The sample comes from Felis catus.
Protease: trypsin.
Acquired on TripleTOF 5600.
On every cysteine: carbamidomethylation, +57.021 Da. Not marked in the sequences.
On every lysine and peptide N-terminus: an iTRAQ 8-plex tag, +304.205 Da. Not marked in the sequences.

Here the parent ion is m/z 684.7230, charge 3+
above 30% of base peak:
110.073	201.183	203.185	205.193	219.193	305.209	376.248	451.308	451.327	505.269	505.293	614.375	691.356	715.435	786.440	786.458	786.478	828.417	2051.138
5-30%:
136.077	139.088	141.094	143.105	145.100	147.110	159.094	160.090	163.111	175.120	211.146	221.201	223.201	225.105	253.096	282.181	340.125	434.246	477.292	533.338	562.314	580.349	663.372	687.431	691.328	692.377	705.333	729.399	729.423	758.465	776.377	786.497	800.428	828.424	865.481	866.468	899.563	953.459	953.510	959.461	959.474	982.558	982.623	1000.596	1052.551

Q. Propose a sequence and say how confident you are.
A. AEPLALTVSHDYK - 0.99

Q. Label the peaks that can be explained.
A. y1 451.327, y2 614.375, y3 729.399, y4 866.468, y5 953.510, y6 1052.551, b1 376.248, b2 505.293, b4 715.435, b5 786.458, b6 899.563, b7 1000.596, a2 477.292, a4 687.431, internal PLA 282.181, internal SHD 340.125, immonium H 110.073, immonium Y 136.077

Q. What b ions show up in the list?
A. b1, b2, b4, b5, b6 and b7.

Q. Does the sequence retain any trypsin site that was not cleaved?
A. No, none.

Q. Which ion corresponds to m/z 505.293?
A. mz=505.293; ion=b2; description=the first 2 residues (AE), charge 1+